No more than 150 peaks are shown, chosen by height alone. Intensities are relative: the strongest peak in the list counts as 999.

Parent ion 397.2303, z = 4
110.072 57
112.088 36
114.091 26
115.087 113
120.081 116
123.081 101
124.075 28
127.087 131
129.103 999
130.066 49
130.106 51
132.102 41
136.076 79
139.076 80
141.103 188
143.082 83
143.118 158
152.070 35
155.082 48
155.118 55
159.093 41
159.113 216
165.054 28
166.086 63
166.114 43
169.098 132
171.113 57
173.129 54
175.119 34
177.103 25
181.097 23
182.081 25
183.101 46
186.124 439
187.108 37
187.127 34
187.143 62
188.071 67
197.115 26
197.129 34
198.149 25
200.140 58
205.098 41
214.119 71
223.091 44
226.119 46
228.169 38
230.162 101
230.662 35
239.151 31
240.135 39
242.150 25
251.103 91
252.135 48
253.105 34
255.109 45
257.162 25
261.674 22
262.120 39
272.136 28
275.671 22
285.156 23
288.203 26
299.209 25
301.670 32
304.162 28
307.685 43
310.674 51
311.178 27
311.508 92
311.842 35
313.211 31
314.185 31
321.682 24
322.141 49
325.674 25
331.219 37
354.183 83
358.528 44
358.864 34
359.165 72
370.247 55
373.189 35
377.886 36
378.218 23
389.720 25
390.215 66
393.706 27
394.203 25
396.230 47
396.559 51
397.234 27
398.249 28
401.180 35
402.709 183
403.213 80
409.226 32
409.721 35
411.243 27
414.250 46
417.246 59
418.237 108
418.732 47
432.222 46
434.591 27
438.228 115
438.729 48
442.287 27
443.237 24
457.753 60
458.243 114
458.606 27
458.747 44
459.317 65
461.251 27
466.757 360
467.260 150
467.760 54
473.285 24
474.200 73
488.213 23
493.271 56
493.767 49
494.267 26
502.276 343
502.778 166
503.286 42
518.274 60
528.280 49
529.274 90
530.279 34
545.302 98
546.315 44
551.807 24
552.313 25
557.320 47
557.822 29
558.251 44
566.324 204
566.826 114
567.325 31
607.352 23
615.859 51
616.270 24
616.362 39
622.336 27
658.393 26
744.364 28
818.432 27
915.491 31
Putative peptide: NVAAVKAPGFGDRRK
How sure: 99%
Could also be: -
Mods: none; Elemental formula: C69H116N24O19; Monoisotopic mass: 1584.8849 Da; Error: +4.6 ppm; Cleavages seen: 9 of 14; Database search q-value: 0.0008; Protein: Chaperonin GroEL (groEL, A0A0K2G9S5); Residues: 271-285; Observed mass: 1584.892 Da
Marked peaks: 459.317 (y3); 230.162 (y3++); 389.720 (y6++); 418.237 (y7++); 466.757 (y8++); 311.508 (y8+++); 502.276 (y9++); 566.324 (y10++); 377.886 (y10+++); 615.859 (y11++); 434.591 (y12+++); 214.119 (b2); 285.156 (b3); 129.103 (y1-H2O); 442.287 (y3-NH3); 557.320 (y4-NH3); 818.432 (y7-NH3); 409.226 (y7-H2O++); 409.721 (y7-NH3++); 915.491 (y8-NH3); 457.753 (y8-H2O++); 458.243 (y8-NH3++); 493.271 (y9-H2O++); 607.352 (y11-NH3++); 186.124 (a2); 257.162 (a3); 226.119 (internal APG); 242.150 (internal VAA); 262.120 (internal GFG); 299.209 (internal AVK); 370.247 (internal AAVK); 373.189 (internal APGF); 474.200 (internal PGFGD); 112.088 (imm(R-NH3)); 120.081 (imm(F)); 130.106 (y1-H2O 13C); 187.127 (a2 13C); 230.662 (y3++ 13C); 311.842 (y8+++ 13C); 378.218 (y10+++ 13C); 458.747 (y8-NH3++ 13C); 467.260 (y8++ 13C); 467.760 (y8++ 13C2); 502.778 (y9++ 13C); 566.826 (y10++ 13C); 567.325 (y10++ 13C2); 616.362 (y11++ 13C)

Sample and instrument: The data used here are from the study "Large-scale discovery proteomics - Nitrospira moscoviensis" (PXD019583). In terms of species, the sample is from Nitrospira moscoviensis. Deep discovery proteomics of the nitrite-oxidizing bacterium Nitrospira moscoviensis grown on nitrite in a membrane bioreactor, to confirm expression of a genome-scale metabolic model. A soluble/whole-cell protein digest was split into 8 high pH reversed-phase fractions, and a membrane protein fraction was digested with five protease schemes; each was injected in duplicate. Sample conditions: strain: M-1; genome: NZ_CP011801.1; material: cells; medium: NOB mineral salts medium with nitrite; setting: membrane bioreactor, steady state; extract: membrane protein fraction (DDM solubilised). Protein cleavage by chymotrypsin. What were the spectra measured on? Q Exactive.